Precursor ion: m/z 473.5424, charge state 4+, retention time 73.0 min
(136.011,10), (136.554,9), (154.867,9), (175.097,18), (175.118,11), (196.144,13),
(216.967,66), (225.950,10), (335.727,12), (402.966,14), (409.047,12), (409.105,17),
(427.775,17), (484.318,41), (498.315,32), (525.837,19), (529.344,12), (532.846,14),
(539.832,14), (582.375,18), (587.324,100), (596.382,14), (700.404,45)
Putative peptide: RELLKELLPVIGQNLR - good, 90%
Molecular formula: C85H151N25O23; Calculated mass: 1890.1415 Da; Error: -0.5 ppm; Matched intensity: 36%; Bonds covered: 4 of 15; Stretches of unproven order: R1-L8, P9-V10, G12-L15
Identified fragments: 175.118 -> y1, 587.324 -> y5, 700.404 -> y6, 498.315 -> b8++

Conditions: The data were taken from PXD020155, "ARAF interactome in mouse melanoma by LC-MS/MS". The sample was prepared from Mus musculus. Experimental condition: strain: NRAS-mutated mouse melanoma cells; material: cultured melanoma cells; medium: HAM F-12 with 10% fetal bovine serum; extract: anti-ARAF immunoprecipitation, on-bead tryptic digest. Digestion enzyme: trypsin. Spectra were recorded on Q Exactive HF-X using HCD fragmentation.